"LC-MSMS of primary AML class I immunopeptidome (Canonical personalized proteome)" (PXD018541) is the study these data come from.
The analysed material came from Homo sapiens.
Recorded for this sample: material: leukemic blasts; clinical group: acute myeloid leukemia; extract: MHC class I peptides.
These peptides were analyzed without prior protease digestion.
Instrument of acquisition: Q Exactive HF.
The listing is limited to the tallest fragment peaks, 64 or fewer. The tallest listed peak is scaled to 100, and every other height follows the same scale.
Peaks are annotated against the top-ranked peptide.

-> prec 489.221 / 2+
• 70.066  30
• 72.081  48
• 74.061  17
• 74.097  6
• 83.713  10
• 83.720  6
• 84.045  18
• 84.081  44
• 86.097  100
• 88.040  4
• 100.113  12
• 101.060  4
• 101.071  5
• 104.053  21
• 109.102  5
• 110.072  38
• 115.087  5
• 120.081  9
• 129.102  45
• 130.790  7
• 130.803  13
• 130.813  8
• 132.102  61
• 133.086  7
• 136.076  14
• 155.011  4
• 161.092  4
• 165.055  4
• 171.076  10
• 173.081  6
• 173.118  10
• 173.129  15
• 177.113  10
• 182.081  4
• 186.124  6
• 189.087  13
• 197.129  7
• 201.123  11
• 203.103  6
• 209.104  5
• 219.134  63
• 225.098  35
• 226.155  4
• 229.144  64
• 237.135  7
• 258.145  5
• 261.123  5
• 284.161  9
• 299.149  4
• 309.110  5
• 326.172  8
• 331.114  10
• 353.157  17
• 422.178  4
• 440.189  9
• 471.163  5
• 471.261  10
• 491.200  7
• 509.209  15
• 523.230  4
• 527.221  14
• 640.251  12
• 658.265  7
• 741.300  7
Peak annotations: 132.102 = y1, 219.134 = y2, 225.098 = b2, 353.157 = b3, 440.189 = b4, 527.221 = b5, 658.265 = b6, 201.123 = y2-H2O, 422.178 = b4-H2O, 509.209 = b5-H2O, 640.251 = b6-H2O, 741.300 = b7-H2O, 161.092 = TS-CO internal, 171.076 = TS-H2O internal, 189.087 = TS internal, 74.061 = imm T, 84.045 = imm Q-NH3, 86.097 = imm L/I, 101.071 = imm Q, 104.053 = imm M, 110.072 = imm H
Peptide candidates:
- SHQSSMTSL - 99%
Modified residues: none | Calculated monoisotopic mass: 976.4284 Da | Explained intensity: 49% | Cleavages seen: 7 of 8 | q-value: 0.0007 | Protein match: Microtubule organization protein AKNA (AKNA, Q7Z591) | Protein positions: 882-890 | Protein's organism: Homo sapiens | Residues whose order the peaks leave open: S1-H2